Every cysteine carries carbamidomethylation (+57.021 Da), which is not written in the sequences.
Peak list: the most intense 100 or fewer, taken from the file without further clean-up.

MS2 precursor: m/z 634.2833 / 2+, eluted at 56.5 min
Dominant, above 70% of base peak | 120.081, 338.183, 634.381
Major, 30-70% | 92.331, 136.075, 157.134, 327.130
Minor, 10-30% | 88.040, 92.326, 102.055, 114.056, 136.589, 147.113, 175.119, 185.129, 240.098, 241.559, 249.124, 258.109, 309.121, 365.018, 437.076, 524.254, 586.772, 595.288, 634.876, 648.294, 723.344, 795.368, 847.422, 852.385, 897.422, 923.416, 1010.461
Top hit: [Acetyl]-AGSSAEQAADYR (near certain)
Mods: acetylation on the N-terminus | Precursor mass error: +3.5 ppm | Bond coverage: 9 of 11 | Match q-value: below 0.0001 | Species: Mus musculus | Neutral mass: 1266.552 Da | Residues the ladder does not order: G2-S3, A9-D10
Annotated peaks: 338.183 = y2+, 327.130 = b4-H2O+, 136.075 = immonium Y, 240.098 = b3-H2O+, 723.344 = y6+, 175.119 = y1+, 852.385 = y7+, 114.056 = b1+, 923.416 = y8+, 1010.461 = y9+, 88.040 = immonium D, 102.055 = immonium E, 595.288 = y5+, 258.109 = b3+, 524.254 = y4+

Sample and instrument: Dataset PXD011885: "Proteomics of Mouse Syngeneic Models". Sample organism: Mus musculus. The sample: strain: A20; tumor type: B cell lymphoma; extract: membrane-enriched fraction. The proteins were cleaved with trypsin. Fragment spectra were generated by HCD and measured on Q Exactive.